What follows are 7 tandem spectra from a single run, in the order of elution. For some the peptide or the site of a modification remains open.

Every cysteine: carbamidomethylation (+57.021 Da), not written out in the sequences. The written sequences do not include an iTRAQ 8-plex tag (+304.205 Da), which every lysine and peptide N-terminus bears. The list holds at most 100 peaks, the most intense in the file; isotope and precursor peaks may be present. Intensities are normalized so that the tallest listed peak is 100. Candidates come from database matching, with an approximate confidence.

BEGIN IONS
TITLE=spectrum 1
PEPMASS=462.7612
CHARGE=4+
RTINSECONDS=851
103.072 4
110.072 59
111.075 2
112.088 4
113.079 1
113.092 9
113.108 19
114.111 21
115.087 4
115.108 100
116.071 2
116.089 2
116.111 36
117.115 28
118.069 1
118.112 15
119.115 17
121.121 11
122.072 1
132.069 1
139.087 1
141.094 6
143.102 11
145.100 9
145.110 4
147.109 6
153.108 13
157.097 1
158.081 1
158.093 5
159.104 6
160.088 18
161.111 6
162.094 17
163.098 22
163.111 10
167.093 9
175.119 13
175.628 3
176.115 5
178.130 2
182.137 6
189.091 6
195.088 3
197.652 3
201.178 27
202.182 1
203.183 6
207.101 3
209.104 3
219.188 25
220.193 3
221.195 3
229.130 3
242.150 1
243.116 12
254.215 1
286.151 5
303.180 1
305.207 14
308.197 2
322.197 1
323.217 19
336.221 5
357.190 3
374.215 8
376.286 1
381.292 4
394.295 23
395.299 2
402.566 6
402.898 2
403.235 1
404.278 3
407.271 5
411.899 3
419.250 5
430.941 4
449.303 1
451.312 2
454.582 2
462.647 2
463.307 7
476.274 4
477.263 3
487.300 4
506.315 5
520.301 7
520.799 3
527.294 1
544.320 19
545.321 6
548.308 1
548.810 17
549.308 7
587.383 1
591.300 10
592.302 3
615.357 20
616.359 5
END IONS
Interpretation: unassigned
Neutral mass: 1847.016 Da

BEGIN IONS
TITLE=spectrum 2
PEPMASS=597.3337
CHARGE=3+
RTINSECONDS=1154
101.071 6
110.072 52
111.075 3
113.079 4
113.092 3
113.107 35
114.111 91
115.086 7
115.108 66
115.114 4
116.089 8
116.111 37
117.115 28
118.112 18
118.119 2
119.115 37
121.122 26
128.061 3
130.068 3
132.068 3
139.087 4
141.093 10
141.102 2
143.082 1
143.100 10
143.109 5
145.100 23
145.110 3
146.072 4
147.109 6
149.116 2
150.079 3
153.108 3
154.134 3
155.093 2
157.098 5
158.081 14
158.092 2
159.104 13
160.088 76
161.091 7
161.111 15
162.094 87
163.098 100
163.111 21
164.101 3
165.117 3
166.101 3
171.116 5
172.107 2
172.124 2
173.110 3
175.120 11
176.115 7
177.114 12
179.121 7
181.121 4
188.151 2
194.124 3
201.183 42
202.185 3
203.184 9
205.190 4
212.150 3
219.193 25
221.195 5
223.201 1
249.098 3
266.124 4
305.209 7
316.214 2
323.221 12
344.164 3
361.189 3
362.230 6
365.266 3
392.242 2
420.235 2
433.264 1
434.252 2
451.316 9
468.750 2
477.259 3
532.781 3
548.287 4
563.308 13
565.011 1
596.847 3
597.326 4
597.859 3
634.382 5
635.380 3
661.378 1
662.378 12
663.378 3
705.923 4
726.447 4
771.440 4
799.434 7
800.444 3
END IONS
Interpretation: SGNVHHQFQK, likely, 80%; other, unlikely, 20%
Neutral mass: 1788.979 Da
Ions assigned: 451.316 y1 +K, 726.447 y3 +FQ, 392.242 b1 +S, 563.308 b3 +GN, 662.378 b4 +V, 799.434 b5 +H, 468.750 b6++ +H, 532.781 b7++ +Q, 634.382 a4, 771.440 a5, 101.071 imm(Q), 110.072 imm(H), 113.107 tag reporter, 114.111 tag reporter, 115.108 tag reporter, 115.114 tag reporter, 116.111 tag reporter, 117.115 tag reporter, 118.112 tag reporter, 118.119 tag reporter, 119.115 tag reporter, 121.122 tag reporter, 111.075 imm(H) iso1, 635.380 a4 iso1, 663.378 b4 iso1, 800.444 b5 iso1

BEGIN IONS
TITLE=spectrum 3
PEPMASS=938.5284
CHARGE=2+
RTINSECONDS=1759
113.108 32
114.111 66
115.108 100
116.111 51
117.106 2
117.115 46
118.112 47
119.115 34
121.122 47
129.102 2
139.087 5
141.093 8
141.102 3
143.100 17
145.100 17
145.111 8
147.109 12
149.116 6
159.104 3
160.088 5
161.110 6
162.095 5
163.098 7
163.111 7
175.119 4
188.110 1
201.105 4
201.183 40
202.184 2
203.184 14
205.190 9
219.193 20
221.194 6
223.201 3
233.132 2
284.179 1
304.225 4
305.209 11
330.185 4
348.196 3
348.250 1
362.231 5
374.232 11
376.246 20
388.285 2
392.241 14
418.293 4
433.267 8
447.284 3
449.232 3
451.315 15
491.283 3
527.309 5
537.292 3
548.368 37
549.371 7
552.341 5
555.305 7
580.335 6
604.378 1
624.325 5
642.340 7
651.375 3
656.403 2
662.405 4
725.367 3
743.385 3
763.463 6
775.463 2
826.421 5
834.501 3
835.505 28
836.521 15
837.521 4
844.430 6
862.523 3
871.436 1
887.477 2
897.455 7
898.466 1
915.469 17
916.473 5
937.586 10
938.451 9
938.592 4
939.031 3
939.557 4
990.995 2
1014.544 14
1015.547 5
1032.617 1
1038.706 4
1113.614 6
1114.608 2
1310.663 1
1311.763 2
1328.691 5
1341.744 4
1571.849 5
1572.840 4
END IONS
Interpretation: SYSTTAVVTNPK, confident, 99%
Error: -7.5 ppm
Organism: Homo sapiens
Neutral mass: 1875.042 Da
Order not fixed by the main ion series: none
Ions assigned: 451.315 y1 +K, 548.368 y2 +P, 662.405 y3 +N, 763.463 y4 +T, 862.523 y5 +V, 1032.617 y7 +AV, 392.241 b1 +S, 555.305 b2 +Y, 642.340 b3 +S, 743.385 b4 +T, 844.430 b5 +T, 915.469 b6 +A, 1014.544 b7 +V, 1113.614 b8 +V, 1328.691 b10 +TN, 537.292 b2-H2O, 624.325 b3-H2O, 725.367 b4-H2O, 826.421 b5-H2O, 897.455 b6-H2O, 1310.663 b10-H2O, 527.309 a2, 887.477 a6, 305.209 intact tag, 113.108 tag reporter, 114.111 tag reporter, 115.108 tag reporter, 116.111 tag reporter, 117.106 tag reporter, 117.115 tag reporter, 118.112 tag reporter, 119.115 tag reporter, 121.122 tag reporter, 549.371 y2 iso1, 898.466 b6-H2O iso1, 916.473 b6 iso1, 1015.547 b7 iso1, 1114.608 b8 iso1

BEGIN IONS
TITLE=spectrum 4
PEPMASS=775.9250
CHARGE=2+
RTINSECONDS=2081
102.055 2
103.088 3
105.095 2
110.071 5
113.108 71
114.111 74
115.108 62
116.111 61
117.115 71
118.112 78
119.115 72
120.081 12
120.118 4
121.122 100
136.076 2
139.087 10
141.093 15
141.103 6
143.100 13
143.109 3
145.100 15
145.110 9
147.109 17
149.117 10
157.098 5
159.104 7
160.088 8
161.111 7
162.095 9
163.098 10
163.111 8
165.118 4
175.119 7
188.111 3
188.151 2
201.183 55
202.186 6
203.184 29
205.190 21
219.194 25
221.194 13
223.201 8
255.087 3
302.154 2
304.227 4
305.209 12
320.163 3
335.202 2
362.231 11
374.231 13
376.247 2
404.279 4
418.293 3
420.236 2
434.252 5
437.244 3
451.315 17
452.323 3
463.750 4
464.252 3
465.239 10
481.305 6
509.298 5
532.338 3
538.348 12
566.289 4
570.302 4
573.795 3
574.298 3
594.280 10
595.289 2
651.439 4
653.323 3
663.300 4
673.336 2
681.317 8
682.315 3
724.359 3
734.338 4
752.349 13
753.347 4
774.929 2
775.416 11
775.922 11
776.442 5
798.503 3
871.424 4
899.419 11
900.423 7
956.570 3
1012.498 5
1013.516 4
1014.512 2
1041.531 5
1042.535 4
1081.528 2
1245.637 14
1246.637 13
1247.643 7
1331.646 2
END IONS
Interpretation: CESAFLSK selected as M+1, confident, 99%
Organism: Homo sapiens
Neutral mass: 1549.835 Da (M+1 peak)
Order not fixed by the main ion series: none
Ions assigned: 451.315 y1 +K, 538.348 y2 +S, 651.439 y3 +L, 798.503 y4 +F, 956.570 y6 +SA, 465.239 b1 +C, 594.280 b2 +E, 681.317 b3 +S, 752.349 b4 +A, 899.419 b5 +F, 1012.498 b6 +L, 663.300 b3-H2O, 734.338 b4-H2O, 1081.528 b7-H2O, 437.244 a1, 566.289 a2, 653.323 a3, 724.359 a4, 871.424 a5, 102.055 imm(E), 305.209 intact tag, 113.108 tag reporter, 114.111 tag reporter, 115.108 tag reporter, 116.111 tag reporter, 117.115 tag reporter, 118.112 tag reporter, 119.115 tag reporter, 120.118 tag reporter, 121.122 tag reporter, 595.289 b2 iso1, 682.315 b3 iso1, 753.347 b4 iso1, 900.423 b5 iso1

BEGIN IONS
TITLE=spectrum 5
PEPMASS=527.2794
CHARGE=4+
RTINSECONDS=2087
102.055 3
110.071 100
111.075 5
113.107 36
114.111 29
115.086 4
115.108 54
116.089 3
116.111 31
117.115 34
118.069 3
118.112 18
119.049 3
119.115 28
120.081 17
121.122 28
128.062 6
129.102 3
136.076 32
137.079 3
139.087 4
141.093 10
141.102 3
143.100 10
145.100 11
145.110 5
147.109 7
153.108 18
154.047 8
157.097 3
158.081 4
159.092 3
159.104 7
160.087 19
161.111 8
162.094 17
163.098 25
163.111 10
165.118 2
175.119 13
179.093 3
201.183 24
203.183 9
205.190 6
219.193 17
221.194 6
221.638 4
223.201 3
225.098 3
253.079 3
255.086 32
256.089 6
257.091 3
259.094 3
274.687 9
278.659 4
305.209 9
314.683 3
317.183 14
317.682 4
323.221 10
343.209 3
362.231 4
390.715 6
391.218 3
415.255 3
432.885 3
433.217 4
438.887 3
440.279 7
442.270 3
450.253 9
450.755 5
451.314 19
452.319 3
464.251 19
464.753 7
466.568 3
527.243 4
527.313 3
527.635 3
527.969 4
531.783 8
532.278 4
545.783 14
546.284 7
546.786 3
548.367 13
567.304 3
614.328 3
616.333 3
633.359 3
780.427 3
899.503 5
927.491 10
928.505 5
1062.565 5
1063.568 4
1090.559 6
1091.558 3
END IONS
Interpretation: RGDFFYHSENPK selected as M+1, probable, 95%
Organism: Homo sapiens
Neutral mass: 2105.088 Da (M+1 peak)
Order not fixed by the main ion series: R1-D3, H7-S8, E9-N10
Ions assigned: 451.314 y1 +K, 548.367 y2 +P, 274.687 y2++, 633.359 b3 +RGD, 317.183 b3++, 780.427 b4 +F, 390.715 b4++, 927.491 b5 +F, 464.251 b5++, 1090.559 b6 +Y, 545.783 b6++, 438.887 b8+++ +HS, 616.333 b3-NH3, 899.503 a5, 1062.565 a6, 102.055 imm(E), 110.071 imm(H), 136.076 imm(Y), 305.209 intact tag, 113.107 tag reporter, 114.111 tag reporter, 115.108 tag reporter, 116.111 tag reporter, 117.115 tag reporter, 118.112 tag reporter, 119.115 tag reporter, 121.122 tag reporter, 111.075 imm(H) iso1, 137.079 imm(Y) iso1, 317.682 b3++ iso1, 391.218 b4++ iso1, 452.319 y1 iso1, 464.753 b5++ iso1, 546.284 b6++ iso1, 546.786 b6++ iso2, 1063.568 a6 iso1, 1091.558 b6 iso1

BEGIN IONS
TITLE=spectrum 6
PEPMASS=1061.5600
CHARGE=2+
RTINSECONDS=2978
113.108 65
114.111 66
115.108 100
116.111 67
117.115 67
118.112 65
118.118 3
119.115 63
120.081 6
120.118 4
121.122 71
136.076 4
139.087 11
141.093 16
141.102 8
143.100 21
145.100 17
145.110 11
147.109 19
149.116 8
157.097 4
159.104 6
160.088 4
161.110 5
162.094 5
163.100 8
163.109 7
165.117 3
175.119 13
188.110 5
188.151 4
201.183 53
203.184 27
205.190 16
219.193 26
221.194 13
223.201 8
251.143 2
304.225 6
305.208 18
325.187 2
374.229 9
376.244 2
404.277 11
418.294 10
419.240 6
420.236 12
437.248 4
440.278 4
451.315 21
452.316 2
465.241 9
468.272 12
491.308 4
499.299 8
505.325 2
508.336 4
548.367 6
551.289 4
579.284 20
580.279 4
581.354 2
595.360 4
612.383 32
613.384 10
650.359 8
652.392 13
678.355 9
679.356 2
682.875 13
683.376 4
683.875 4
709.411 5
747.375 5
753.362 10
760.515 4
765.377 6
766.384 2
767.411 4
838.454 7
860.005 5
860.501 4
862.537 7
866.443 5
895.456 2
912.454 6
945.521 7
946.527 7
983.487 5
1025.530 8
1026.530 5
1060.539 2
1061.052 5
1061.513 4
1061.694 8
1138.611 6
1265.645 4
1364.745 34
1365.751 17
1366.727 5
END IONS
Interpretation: CNVSFLLSEDGSGK selected as M+1, confident, 99%
Organism: Homo sapiens
Neutral mass: 2121.105 Da (M+1 peak)
Order not fixed by the main ion series: S8-E9
Ions assigned: 451.315 y1 +K, 508.336 y2 +G, 595.360 y3 +S, 652.392 y4 +G, 767.411 y5 +D, 983.487 y7 +SE, 465.241 b1 +C, 579.284 b2 +N, 678.355 b3 +V, 765.377 b4 +S, 912.454 b5 +F, 1025.530 b6 +L, 1138.611 b7 +L, 491.308 y2-NH3, 747.375 b4-H2O, 437.248 a1, 551.289 a2, 650.359 a3, 1061.052 precursor++, 305.208 intact tag, 113.108 tag reporter, 114.111 tag reporter, 115.108 tag reporter, 116.111 tag reporter, 117.115 tag reporter, 118.112 tag reporter, 118.118 tag reporter, 119.115 tag reporter, 120.118 tag reporter, 121.122 tag reporter, 452.316 y1 iso1, 679.356 b3 iso1, 766.384 b4 iso1, 1026.530 b6 iso1

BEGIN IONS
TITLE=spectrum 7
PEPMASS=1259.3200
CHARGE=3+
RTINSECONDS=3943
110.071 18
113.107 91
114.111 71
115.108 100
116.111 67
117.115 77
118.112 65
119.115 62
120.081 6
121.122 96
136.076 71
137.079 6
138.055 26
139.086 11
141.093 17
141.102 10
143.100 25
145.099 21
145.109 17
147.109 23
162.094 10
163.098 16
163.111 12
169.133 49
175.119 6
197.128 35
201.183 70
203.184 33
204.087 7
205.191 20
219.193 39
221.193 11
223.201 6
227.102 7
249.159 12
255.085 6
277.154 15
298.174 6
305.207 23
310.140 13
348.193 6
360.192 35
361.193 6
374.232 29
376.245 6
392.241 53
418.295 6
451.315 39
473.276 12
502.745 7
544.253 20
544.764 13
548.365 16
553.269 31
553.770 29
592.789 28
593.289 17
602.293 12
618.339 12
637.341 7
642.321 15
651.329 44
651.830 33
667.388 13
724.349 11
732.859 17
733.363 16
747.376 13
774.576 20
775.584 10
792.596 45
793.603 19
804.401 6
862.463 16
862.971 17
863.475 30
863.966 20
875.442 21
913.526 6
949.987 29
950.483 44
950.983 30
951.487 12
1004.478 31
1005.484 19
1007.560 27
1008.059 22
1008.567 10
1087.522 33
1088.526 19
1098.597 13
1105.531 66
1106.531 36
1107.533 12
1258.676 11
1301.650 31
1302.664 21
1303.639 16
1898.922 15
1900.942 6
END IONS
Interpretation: SPEEGAETPVYLALLPPDAEGPHGQFVSEK selected as M+3, probable, 90%
Organism: Homo sapiens
Neutral mass: 3774.938 Da (M+3 peak)
Order not fixed by the main ion series: P2-E3, P9-V10, Y11-L15, P16-H23, G24-Q25, F26-V27, S28-E29
Ions assigned: 451.315 y1 +K, 667.388 y3 +SE, 913.526 y5 +FV, 1098.597 y7 +GQ, 1898.922 y15, 949.987 y15++, 392.241 b1 +S, 618.339 b3 +PE, 747.376 b4 +E, 804.401 b5 +G, 875.442 b6 +A, 1004.478 b7 +E, 1105.531 b8 +T, 1301.650 b10 +PV, 1087.522 b8-H2O, 298.174 int. TPV, 310.140 int. PPD, 348.193 int. YLA, 360.192 int. PVY, 473.276 int. PVYL, 110.071 imm(H), 136.076 imm(Y), 113.107 tag reporter, 114.111 tag reporter, 115.108 tag reporter, 116.111 tag reporter, 117.115 tag reporter, 118.112 tag reporter, 119.115 tag reporter, 121.122 tag reporter, 137.079 imm(Y) iso1, 361.193 int. PVY iso1, 950.483 y15++ iso1, 950.983 y15++ iso2, 951.487 y15++ iso3, 1005.484 b7 iso1, 1088.526 b8-H2O iso1, 1106.531 b8 iso1, 1107.533 b8 iso2, 1302.664 b10 iso1

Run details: Sampled organism(s): Homo sapiens. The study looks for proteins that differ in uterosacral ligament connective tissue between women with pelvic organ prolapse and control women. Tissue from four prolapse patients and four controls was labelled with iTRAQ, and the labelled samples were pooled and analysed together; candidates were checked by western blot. Conditions of this sample: material: uterosacral ligament connective tissue. Protease: trypsin. Instrument of acquisition: Q Exactive.